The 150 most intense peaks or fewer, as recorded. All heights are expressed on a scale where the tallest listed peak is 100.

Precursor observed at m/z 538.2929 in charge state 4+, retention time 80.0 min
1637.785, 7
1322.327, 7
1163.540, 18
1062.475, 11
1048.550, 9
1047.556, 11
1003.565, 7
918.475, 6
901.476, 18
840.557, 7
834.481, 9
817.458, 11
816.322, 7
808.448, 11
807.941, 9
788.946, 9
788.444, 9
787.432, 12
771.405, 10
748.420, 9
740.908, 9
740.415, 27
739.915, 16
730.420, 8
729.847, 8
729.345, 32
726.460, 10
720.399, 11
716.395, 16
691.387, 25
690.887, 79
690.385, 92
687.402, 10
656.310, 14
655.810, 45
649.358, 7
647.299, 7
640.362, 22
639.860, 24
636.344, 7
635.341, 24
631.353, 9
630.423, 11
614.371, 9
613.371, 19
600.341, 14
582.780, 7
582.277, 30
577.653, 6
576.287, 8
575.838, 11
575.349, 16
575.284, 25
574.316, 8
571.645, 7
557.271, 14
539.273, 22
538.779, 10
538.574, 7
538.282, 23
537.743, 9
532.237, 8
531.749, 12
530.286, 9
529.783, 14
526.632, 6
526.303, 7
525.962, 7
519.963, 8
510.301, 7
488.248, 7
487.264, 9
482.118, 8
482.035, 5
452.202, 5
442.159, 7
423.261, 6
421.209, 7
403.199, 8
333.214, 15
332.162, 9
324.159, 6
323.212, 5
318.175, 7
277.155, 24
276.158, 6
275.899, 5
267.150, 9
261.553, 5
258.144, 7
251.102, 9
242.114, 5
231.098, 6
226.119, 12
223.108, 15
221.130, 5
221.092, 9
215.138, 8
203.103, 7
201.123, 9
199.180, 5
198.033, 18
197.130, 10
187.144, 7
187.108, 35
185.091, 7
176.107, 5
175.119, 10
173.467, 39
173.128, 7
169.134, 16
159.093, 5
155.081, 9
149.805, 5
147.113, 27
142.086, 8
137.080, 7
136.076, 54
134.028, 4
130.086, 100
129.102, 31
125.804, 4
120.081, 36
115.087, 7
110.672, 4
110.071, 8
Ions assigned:
  147.113 y1
  333.214 y2
  639.860 y10(2+)
  690.385 y11(2+)
  739.915 y12(2+)
  525.962 y13(3+)
  221.092 b2
  421.209 b4
  575.284 b6
  771.405 b8
  129.102 y1-H2O
  130.086 y1-NH3
  215.138 y3-NH3(2+)
  807.941 y14-H2O(2+)
  808.448 y14-NH3(2+)
  403.199 b4-H2O
  557.271 b6-H2O
  242.114 internal-SPG
  258.144 internal-GLS
  136.076 Y immonium
  137.080 Y immonium 13C
  576.287 b6 13C
  640.362 y10(2+) 13C
  690.887 y11(2+) 13C
  691.387 y11(2+) 13C2
  740.415 y12(2+) 13C
Putative peptide: YGLSPGPVTESTRPVYLK(+58.01)K
Match probability: 0.40
Lower-ranked matches: anything else (prob. 0.60)

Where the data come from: The biological material was derived from Homo sapiens. Digest: trypsin. Instrument used: Orbitrap Fusion.